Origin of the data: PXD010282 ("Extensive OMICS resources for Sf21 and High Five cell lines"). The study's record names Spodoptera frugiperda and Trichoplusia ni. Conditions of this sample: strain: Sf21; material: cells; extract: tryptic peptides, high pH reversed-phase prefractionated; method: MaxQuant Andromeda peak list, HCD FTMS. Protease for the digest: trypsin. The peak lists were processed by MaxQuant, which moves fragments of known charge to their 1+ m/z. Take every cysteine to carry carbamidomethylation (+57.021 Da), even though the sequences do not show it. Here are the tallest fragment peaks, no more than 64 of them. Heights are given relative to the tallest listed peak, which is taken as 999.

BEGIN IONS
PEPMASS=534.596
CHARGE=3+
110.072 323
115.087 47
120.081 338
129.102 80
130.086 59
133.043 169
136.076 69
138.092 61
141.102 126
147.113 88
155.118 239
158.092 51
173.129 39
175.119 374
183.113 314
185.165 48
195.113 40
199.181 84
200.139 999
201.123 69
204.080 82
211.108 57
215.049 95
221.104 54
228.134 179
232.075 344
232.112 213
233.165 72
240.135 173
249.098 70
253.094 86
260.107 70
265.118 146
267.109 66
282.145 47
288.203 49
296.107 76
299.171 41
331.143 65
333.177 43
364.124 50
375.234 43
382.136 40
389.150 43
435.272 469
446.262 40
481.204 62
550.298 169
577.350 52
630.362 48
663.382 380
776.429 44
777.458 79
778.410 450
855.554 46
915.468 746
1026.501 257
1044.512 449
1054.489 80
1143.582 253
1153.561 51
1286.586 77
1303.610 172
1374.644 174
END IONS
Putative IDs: {"NLACVEHDLDFLR": 0.99}
Formula: C69H108N20O22S; Calculated mass: 1600.7668 Da; Bonds covered: 11 of 12; Observed mass: 1600.766 Da
Interpreted peaks: 175.119 y(1); 288.203 y(2); 435.272 y(3); 550.298 y(4); 663.382 y(5); 778.410 y(6); 915.468 y(7); 1044.512 y(8); 1143.582 y(9); 1303.610 y(10); 1374.644 y(11); 228.134 b(2); 299.171 b(3); 158.092 y(1)-NH3; 1026.501 y(8)-H2O; 1286.586 y(10)-NH3; 211.108 b(2)-NH3; 282.145 b(3)-NH3; 200.139 a(2); 204.080 internal-AC-CO; 232.075 internal-AC; 232.112 internal-CV-CO; 249.098 internal-EH-H2O; 253.094 internal-HD; 260.107 internal-CV; 267.109 internal-EH; 331.143 internal-ACV; 364.124 internal-EHD-H2O; 382.136 internal-EHD; 389.150 internal-CVE; 481.204 internal-VEHD; 110.072 immonium H; 120.081 immonium F; 133.043 immonium C(cam)